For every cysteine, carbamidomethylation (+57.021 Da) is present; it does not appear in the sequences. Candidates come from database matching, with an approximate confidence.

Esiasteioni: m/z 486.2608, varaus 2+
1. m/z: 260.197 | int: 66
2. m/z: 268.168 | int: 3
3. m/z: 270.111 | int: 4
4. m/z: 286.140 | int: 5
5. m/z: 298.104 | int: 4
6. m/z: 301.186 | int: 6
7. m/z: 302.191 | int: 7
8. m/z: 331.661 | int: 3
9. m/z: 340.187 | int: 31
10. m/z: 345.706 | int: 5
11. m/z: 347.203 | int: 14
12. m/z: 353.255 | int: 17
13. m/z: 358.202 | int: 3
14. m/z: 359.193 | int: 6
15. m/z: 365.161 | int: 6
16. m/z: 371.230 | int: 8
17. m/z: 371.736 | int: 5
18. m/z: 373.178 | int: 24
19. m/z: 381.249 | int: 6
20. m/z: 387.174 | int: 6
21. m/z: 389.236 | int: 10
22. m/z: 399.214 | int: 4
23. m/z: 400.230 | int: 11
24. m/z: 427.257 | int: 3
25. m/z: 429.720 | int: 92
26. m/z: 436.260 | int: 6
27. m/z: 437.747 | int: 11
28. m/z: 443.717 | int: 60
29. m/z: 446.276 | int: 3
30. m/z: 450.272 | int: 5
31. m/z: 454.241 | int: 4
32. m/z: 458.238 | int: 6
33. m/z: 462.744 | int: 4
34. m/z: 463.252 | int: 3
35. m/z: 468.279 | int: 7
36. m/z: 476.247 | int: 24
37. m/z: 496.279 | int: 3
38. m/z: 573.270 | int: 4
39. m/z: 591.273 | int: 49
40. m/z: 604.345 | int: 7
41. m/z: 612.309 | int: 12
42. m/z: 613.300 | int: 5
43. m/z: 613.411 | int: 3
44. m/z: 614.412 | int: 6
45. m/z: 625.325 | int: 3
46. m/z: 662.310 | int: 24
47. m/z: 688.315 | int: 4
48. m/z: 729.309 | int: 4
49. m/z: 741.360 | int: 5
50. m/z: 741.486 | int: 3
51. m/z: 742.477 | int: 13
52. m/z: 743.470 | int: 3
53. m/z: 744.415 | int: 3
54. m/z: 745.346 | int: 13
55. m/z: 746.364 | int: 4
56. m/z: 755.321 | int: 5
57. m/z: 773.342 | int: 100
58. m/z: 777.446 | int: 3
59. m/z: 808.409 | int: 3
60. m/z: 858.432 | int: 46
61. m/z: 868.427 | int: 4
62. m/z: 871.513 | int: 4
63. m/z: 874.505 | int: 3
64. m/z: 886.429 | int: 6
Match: LLT(-18.01)ADETAR
Est. probability: 90%
Modified residues: dehydration on T3
Mass error: -1.3 ppm
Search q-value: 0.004
Species: Myxococcus xanthus
Neutral mass: 970.507 Da
Order not fixed by the main ion series: T7-R9
Ions assigned:
268.168 → internal-LT(-18.01)A
270.111 → internal-T(-18.01)AD
331.661 → y6++
347.203 → y3
353.255 → a4
373.178 → y7++
381.249 → b4
429.720 → y8++
458.238 → y4-H2O
468.279 → a5
476.247 → y4
496.279 → b5
591.273 → y5
625.325 → b6
662.310 → y6
745.346 → y7
858.432 → y8

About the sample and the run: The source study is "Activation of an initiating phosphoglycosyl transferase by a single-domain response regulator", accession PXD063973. Taxon: Myxococcus xanthus DK 1622. The sample: strain: DK1622 background; material: cells. Cleavage enzyme: trypsin. The fragmentation method was HCD, and the measurements were made on Orbitrap Exploris 480.